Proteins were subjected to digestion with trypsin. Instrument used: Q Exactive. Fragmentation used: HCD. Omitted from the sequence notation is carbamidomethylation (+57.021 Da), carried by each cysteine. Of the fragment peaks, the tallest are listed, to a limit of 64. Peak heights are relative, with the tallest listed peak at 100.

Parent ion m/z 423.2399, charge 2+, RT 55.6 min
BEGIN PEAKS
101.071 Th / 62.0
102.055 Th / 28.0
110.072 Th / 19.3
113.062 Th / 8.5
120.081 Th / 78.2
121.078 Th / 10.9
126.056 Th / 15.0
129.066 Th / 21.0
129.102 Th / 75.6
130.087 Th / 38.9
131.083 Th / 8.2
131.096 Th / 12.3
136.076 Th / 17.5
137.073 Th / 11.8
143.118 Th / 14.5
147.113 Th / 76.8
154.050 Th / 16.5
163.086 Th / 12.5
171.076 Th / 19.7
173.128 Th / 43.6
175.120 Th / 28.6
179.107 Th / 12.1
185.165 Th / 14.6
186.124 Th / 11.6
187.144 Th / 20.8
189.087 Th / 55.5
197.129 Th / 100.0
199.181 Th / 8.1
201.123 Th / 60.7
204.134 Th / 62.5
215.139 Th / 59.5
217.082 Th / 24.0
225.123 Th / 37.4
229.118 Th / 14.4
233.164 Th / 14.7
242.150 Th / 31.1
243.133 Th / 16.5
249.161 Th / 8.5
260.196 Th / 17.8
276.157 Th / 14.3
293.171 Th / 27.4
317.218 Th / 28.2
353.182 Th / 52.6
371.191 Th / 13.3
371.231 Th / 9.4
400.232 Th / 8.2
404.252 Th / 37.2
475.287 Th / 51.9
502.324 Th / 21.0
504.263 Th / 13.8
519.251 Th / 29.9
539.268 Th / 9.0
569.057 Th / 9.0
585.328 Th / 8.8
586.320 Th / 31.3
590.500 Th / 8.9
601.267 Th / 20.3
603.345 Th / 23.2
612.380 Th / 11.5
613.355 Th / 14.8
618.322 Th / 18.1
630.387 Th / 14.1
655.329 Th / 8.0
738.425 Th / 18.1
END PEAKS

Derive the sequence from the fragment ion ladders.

The 2+ precursor ion, m/z 423.2399, has neutral mass 844.465 Da.

y series, read from the C-terminus, beginning at water plus a proton (19.018):
y1 147.113: +128.095 = K
y2 204.134: +57.021 = G
y3 317.218: +113.084 = L/I
y4 404.252: +87.034 = S
y5 475.287: +71.035 = A
y6 603.345: +128.058 = Q
From the last y ion up to MH+: 242.13 = a mass that would fit E + L/I, or K + N

b series, N-terminal residue first, counted from a proton (1.007):
b2 243.133: +242.126 = a mass that would fit E + L/I, or K + N
b3 371.191: +128.058 = Q

From these steps alone: <gap 242.126>QASLGK. L = Leu or Ile.

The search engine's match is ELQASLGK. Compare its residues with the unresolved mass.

The gap of 242.126 is EL, calculated 242.127.
Total: 844.465 Da calculated, 844.465 Da from the precursor.

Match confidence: 0.99
Fragment matches:
147.11 → y(1)
129.10 → y(1)-H2O
204.13 → y(2)
101.07 → imm. Q
215.14 → a(2)
353.18 → b(3)-H2O
475.29 → y(5)
130.09 → y(1)-NH3
225.12 → b(2)-H2O
404.25 → y(4)
586.32 → y(6)-NH3
317.22 → y(3)
102.06 → a(1)
293.17 → y(6)-H2O^2
603.35 → y(6)
243.13 → b(2)
371.19 → b(3)
186.12 → y(2)-H2O